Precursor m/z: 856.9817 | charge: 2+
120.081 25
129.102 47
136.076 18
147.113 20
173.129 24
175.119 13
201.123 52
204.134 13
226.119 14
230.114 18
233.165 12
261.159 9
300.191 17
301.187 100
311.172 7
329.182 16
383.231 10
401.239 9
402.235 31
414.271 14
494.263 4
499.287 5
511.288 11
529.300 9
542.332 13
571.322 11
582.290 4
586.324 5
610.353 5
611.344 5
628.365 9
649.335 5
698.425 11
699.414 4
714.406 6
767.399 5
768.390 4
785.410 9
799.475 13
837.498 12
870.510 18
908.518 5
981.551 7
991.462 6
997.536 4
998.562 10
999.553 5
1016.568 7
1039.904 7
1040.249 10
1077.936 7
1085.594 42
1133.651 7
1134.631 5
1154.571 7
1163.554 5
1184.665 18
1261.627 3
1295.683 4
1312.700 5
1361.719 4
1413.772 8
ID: SLVTQVSQATGVQLPGK 99%
PTMs: none | Molecular formula: C74H129N21O25 | Calculated monoisotopic mass: 1711.9468 Da | Error: +1.2 ppm | Explained intensity: 65% | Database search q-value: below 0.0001
Peak annotations: 129.10 y1-H2O; 147.11 y1; 173.13 a2; 201.12 b2; 204.13 y2; 230.11 int. TQ; 300.19 b3; 301.19 y3; 311.17 int. VTQ-H2O; 329.18 int. VTQ; 383.23 b4-H2O; 401.24 b4; 414.27 y4; 511.29 b5-H2O; 529.30 b5; 542.33 y5; 610.35 b6-H2O; 611.34 b6-NH3; 628.37 b6; 698.43 y7; 799.48 y8; 870.51 y9; 997.54 b10-H2O; 998.56 y10; 1085.59 y11; 1184.67 y12; 1295.68 y13-NH3; 1413.77 y14

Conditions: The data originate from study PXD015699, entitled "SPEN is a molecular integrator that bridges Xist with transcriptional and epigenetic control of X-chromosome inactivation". Sample origin: Mus musculus. Experimental condition: material: nuclear extract; extract: GFP-trap immunoprecipitate. Digestion enzyme: trypsin. Fragmentation: HCD; instrument: Q Exactive HF-X.